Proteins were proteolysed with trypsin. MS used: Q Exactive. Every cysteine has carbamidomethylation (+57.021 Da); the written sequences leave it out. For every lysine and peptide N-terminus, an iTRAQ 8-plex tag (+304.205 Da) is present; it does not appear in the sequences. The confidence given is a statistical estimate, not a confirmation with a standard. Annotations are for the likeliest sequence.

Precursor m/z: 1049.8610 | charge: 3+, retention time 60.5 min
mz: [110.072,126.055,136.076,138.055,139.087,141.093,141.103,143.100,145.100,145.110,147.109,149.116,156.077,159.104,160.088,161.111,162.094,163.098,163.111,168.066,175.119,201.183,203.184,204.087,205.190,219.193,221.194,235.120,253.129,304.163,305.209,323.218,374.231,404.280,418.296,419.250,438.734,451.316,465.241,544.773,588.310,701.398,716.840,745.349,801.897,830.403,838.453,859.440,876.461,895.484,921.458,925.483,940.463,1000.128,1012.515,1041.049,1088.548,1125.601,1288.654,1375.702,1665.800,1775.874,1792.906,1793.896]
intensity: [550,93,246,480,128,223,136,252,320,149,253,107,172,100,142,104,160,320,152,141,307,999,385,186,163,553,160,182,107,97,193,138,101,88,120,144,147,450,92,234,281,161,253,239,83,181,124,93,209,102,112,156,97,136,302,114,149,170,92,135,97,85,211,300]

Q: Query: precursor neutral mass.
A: It comes to 3146.561 Da, via (m/z − 1.00728) × 3.

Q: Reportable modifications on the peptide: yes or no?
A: No, none to report.

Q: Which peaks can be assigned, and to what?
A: immonium H 110.072, y1 175.119, y9 1012.515, y5 588.310, b9++ 716.840, immonium Y 136.076, b10++ 745.349, b6++ 544.773, b4 876.461, b12++ 830.403, y10 1125.601, y6 701.398, y8 925.483, b6 1088.548, b4++ 438.734, b1 419.250, y12 1375.702, y7 838.453, b14-H2O++ 921.458, y2 304.163, b4-NH3 859.440, y11 1288.654, b11++ 801.897

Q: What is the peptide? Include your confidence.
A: NWRDPDQTDGLGLSYLSSHIANVER
Estimated confidence: 99%

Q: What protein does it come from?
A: Gelsolin (GSN, P06396), residues 395 to 419.

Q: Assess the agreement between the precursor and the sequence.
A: Against the calculated m/z of 1049.8635, the error is -2.4 ppm.

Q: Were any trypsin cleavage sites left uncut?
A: Cleavage did not occur after R3; the total is 1.